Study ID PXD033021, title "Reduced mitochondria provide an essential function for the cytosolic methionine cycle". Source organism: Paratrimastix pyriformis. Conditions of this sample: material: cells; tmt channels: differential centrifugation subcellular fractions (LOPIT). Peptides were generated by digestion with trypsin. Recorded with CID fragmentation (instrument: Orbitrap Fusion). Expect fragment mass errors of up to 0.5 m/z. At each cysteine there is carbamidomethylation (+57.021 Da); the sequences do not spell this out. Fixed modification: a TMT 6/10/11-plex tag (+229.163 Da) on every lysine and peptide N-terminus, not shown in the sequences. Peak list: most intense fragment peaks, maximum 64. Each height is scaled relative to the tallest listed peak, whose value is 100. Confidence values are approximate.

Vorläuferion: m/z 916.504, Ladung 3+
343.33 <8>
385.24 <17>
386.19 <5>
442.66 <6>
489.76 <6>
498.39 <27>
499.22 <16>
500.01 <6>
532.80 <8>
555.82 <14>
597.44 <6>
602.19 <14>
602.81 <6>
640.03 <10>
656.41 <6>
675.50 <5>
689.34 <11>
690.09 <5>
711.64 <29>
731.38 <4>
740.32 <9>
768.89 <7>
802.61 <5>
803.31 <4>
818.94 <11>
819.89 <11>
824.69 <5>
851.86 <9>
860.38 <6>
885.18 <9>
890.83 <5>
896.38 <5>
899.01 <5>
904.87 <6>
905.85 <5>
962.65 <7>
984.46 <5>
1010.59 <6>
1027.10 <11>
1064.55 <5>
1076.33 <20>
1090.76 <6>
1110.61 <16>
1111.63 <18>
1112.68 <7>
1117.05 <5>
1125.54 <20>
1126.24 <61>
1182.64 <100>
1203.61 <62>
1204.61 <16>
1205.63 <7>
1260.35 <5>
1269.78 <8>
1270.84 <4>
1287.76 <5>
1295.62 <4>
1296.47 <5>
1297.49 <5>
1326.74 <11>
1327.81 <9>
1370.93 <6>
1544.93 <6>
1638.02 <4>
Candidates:
  DWHSELLPAVTGTTDAQVVLPLR 99%
PTMs: only the fixed ones; Molecular formula: C121[13C]4H200N31[15N]O37; Matched intensity: 32%; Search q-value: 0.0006; Taxon: Paratrimastix pyriformis; Neutral mass: 2746.490 Da
Assigned peaks: y3 at 385.24; y3 iso1 at 386.19; b5²⁺ at 442.66; y4 at 498.39; b7²⁺ at 555.82; y5 at 597.44; b9²⁺ at 640.03; b10²⁺ at 689.34; b13²⁺ at 818.94; y16²⁺ at 819.89; y7 at 824.69; b16²⁺ at 962.65; y9 at 1010.59; b18²⁺ at 1076.33; b7 at 1110.61; y10 at 1111.63; y10 iso1 at 1112.68; b19²⁺ at 1125.54; y12 at 1269.78; y12 iso1 at 1270.84; y13 at 1370.93; y16 at 1638.02